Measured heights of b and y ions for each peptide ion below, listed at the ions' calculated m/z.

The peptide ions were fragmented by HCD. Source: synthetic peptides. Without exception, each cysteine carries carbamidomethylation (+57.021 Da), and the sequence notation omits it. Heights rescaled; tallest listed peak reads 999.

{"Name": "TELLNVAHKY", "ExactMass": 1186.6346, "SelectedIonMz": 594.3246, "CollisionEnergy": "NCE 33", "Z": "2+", "MZ": [182.081,231.098,310.176,344.182,366.195,422.737,447.235,457.266,479.279,518.272,543.801,571.309,617.341,670.377,731.383,844.468,957.552,1086.594], "relInt": [20,999,180,300,20,30,250,20,80,170,20,10,100,10,300,290,260,20], "label": ["y1","b2","y2","b3","y6++","y7++","y3","b4","y8++","y4","y9++","b5","y5","b6","y6","y7","y8","y9"]}

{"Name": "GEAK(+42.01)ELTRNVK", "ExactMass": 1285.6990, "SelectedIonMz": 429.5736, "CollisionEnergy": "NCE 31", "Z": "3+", "MZ": [147.113,187.071,246.181,309.190,360.224,365.732,430.253,515.306,516.325,550.825,615.346,617.373,730.457,859.500], "relInt": [220,420,50,40,30,110,320,529,80,999,30,220,290,569], "label": ["y1","b2","y2","y5++","y3","y6++","y7++","y8++","y4","y9++","y10++","y5","y6","y7"]}

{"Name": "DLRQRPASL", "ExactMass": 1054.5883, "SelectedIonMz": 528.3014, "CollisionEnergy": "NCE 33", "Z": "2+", "MZ": [219.134,229.118,335.193,385.219,387.224,414.246,419.238,462.754,470.788,513.278,543.325,669.379,671.383], "relInt": [50,10,40,20,40,170,10,30,999,10,20,10,60], "label": ["y2","b2","b5++","b3","y4","y7++","b7++","b8++","y8++","b4","y5","b5","y6"]}

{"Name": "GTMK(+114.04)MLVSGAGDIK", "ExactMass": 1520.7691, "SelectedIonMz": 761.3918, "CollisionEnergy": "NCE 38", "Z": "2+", "MZ": [147.113,159.076,260.197,375.224,430.248,432.245,503.282,532.255,560.304,647.336,663.295,746.404,776.379,859.488,875.448,990.529,1232.667,1363.707], "relInt": [280,60,509,90,30,280,120,100,360,999,50,619,50,669,30,729,120,30], "label": ["y1","b2","y2","y3","y9++","y4","y5","b4","y6","y7","b5","y8","b6","y9","b7","y10","y11","y12"]}

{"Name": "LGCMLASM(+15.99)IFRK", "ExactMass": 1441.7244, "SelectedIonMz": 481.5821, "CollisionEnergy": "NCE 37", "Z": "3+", "MZ": [147.113,171.113,303.214,331.143,399.221,434.739,450.282,462.184,491.281,563.366,710.402,797.434,868.471,981.555,1112.595], "relInt": [294,392,176,372,215,176,509,196,313,568,274,685,999,450,215], "label": ["y1","b2","y2","b3","y6++","y7++","y3","b4","y8++","y4","y5","y6","y7","y8","y9"]}

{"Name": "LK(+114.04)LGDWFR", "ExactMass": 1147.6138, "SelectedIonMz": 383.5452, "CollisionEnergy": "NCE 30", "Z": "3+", "MZ": [175.119,178.618,235.160,254.637,312.150,322.187,356.229,397.203,469.313,508.267,518.272,526.335,623.294,641.362,680.315,793.399], "relInt": [350,10,10,30,10,999,200,10,70,809,30,20,300,60,949,460], "label": ["y1","b2++","b3++","y3++","y4++","y2","b2","y6++","b3","y3","y7++","b4","y4","b5","y5","y6"]}

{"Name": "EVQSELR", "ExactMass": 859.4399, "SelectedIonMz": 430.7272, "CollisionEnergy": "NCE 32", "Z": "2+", "MZ": [175.119,229.118,288.203,417.246,504.278,632.336,731.405], "relInt": [300,50,350,190,999,629,20], "label": ["y1","b2","y2","y3","y4","y5","y6"]}

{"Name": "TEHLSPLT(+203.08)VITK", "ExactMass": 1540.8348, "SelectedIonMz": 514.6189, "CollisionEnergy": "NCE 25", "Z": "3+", "MZ": [147.113,231.098,248.160,333.166,361.245,368.156,460.313,481.241,568.273,665.325,764.440,778.409], "relInt": [190,80,370,90,180,999,150,699,539,30,30,70], "label": ["y1","b2","y2","b6++","y3","b3","y4","b4","b5","b6","y5","b7"]}

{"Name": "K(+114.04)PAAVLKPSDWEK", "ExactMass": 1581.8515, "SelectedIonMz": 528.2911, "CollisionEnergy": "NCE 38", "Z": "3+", "MZ": [147.113,276.155,340.198,381.177,411.235,445.224,462.235,482.272,561.319,577.262,581.341,586.819,622.338,664.294,670.864,694.425,761.346,889.441,1002.525,1101.594,1172.631,1243.668], "relInt": [180,70,90,210,100,50,420,180,20,80,310,40,60,200,150,190,999,160,90,40,50,30], "label": ["y1","y2","b2","y6++","b3","y7++","y3","b4","b10++","y4","b5","y10++","y11++","y5","y12++","b6","y6","y7","y8","y9","y10","y11"]}

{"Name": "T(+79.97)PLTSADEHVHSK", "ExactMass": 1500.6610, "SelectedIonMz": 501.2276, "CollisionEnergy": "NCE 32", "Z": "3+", "MZ": [147.113,234.145,304.169,368.690,371.204,426.204,461.723,470.272,505.239,555.762,607.331,612.304,660.831,736.374,851.401,922.438,1009.470,1110.517,1223.601], "relInt": [729,270,130,280,340,80,170,230,400,999,160,390,380,120,230,180,290,260,40], "label": ["y1","y2","y5++","y6++","y3","y7++","y8++","y4","y9++","y10++","y5","y11++","y12++","y6","y7","y8","y9","y10","y11"]}